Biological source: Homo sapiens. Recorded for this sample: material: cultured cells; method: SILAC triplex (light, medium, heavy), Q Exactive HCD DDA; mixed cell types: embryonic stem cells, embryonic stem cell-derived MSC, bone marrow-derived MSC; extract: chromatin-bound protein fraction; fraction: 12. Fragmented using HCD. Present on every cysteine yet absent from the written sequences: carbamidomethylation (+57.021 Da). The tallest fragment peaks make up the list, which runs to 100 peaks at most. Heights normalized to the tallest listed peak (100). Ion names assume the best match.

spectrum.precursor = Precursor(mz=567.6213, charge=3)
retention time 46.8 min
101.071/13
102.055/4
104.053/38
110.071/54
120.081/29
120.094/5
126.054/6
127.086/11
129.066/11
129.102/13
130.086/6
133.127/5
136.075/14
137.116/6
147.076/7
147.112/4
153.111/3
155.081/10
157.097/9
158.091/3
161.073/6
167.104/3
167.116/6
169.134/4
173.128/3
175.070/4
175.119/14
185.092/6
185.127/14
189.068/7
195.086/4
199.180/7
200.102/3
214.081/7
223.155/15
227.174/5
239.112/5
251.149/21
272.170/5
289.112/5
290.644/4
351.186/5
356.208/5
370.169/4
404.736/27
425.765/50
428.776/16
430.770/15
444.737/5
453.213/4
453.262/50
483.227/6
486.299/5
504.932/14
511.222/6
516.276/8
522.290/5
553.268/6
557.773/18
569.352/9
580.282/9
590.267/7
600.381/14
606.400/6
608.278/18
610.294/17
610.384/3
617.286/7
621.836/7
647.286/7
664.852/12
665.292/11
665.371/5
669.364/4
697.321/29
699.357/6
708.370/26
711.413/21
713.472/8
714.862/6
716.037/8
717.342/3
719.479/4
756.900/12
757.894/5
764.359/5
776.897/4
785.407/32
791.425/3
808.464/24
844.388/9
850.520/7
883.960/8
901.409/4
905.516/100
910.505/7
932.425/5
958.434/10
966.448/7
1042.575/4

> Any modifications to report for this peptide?
No, there is none to report.

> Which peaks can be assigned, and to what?
175.119: y1; 272.170: y2; 486.299: y4; 711.413: y6; 356.208: y6++; 808.464: y7; 404.736: y7++; 905.516: y8; 453.262: y8++; 1042.575: y9; 664.852: y12++; 708.370: y13++; 756.900: y14++; 504.932: y14+++; 785.407: y15++; 189.068: b2; 608.278: b12++; 158.091: y1-NH3; 699.357: y13-H2O++; 776.897: y15-NH3++; 161.073: a2; 127.086: GP-CO internal; 155.081: GP internal; 157.097: PS-CO internal; 185.092: PS internal; 239.112: TH internal; 370.169: PSGQ internal; 101.071: imm. Q; 104.053: imm. M; 110.071: imm. H

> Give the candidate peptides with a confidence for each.
MGPSGQTHPPPQTLPR [99%]